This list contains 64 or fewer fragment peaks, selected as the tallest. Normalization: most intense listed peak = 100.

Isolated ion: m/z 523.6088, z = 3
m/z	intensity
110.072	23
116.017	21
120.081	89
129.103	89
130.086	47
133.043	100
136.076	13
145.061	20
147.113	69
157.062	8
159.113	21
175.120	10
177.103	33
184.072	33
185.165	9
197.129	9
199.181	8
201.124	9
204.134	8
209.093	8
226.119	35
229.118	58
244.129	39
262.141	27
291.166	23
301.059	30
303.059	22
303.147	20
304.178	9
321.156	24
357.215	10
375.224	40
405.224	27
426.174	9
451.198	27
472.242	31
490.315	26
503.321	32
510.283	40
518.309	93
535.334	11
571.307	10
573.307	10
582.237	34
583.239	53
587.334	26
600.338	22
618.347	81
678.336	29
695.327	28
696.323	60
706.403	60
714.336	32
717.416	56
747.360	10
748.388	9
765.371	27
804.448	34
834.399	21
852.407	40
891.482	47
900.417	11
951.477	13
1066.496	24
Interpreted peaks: 147.113 = y1, 262.141 = y2, 375.224 = y3, 503.321 = y4, 618.347 = y5, 717.416 = y6, 804.448 = y7, 891.482 = y8, 304.178 = b2, 405.224 = b3, 518.309 = b4, 678.336 = b5, 765.371 = b6, 852.407 = b7, 951.477 = b8, 1066.496 = b9, 129.103 = y1-18, 130.086 = y1-17, 244.129 = y2-18, 357.215 = y3-18, 600.338 = y5-18, 747.360 = b6-18, 834.399 = b7-18, 490.315 = a4, 201.124 = internal-LD-28, 229.118 = internal-LD, 472.242 = internal-DKLD, 120.081 = imm(F), 133.043 = imm(C(cam))
Putative peptide: FRTIC[+57.0215]SSVDKLDK [very strong, 99%]
PTMs: carbamidomethylation on C5
Molecular formula: C67H113N19O22S
Calculated monoisotopic mass: 1567.8028 Da
Matched intensity: 60%
Taxon: Homo sapiens
Neutral mass: 1567.805 Da
Further peaks fit a co-eluting peptide: GSGFIMC[+57.0215]SGK/2 at m/z 522.24, with 145.061 = b2, 204.134 = y2, 291.166 = y3, 451.198 = y4, 582.237 = y5, 695.327 = y6

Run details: Organism of origin: Homo sapiens. Conditions of this sample: strain: HEK293T; material: cells; method: Q Exactive, data-dependent MS/MS. Peptides were produced with trypsin as the protease. Fragmentation: HCD.